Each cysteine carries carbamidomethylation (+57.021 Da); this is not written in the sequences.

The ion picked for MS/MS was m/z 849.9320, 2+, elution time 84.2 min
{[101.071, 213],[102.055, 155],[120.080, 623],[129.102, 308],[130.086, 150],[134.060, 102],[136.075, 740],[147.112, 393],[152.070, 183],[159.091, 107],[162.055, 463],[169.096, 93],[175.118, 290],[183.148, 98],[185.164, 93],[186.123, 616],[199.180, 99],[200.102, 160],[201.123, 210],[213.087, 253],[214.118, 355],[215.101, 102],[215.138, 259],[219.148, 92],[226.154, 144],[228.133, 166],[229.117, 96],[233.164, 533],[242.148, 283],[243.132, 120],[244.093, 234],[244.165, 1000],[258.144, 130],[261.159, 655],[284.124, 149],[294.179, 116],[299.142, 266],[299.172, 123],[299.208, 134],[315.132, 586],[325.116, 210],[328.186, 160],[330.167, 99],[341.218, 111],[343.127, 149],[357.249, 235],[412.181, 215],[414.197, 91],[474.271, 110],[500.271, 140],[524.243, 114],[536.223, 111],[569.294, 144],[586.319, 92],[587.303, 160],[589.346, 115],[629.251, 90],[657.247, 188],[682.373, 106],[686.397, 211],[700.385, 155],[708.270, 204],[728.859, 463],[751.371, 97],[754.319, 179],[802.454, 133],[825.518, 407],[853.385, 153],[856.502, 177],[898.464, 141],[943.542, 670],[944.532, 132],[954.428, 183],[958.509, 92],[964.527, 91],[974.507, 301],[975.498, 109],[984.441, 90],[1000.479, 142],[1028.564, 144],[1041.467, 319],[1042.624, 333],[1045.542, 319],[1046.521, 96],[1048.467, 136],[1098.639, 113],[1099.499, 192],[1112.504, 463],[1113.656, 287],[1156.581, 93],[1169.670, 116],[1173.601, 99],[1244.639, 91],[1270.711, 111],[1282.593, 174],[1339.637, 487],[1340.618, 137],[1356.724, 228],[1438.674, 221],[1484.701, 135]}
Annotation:
147.11,y1 +K
294.18,y2 +F
524.24,y4 +DD
754.32,y6 +TE
853.39,y7 +V
954.43,y8 +T
1041.47,y9 +S
1112.50,y10 +A
1282.59,y12 +GL
1339.64,y13 +G
1438.67,y14 +V
261.16,b2 +IF
474.27,b5 +VGG
129.10,y1-18
130.09,y1-17
1028.56,b11-18
233.16,a2
214.12,internal VGG
228.13,internal GGL
242.15,internal GLA
330.17,internal VTE
102.06,immonium E
120.08,immonium F
Call: IFVGGLASTVTEDDFK, 99%
Elemental formula: C77H119N17O26 | Precursor error: -1.0 ppm | Matched intensity: 29% | Order not fixed by the main ion series: I1-F2, T11-E12

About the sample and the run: Source organism: Marchantia polymorpha. Conditions of this sample: run type: fraction series; material: thallus with rhizoids; pooled conditions: Tak-1, Tak-2, Mpfer-1, Mpmri-1; extract: strong cation exchange fractionation; fraction: SCX fraction 5. Proteins were cut into peptides with trypsin. These are HCD spectra acquired on Q Exactive Plus.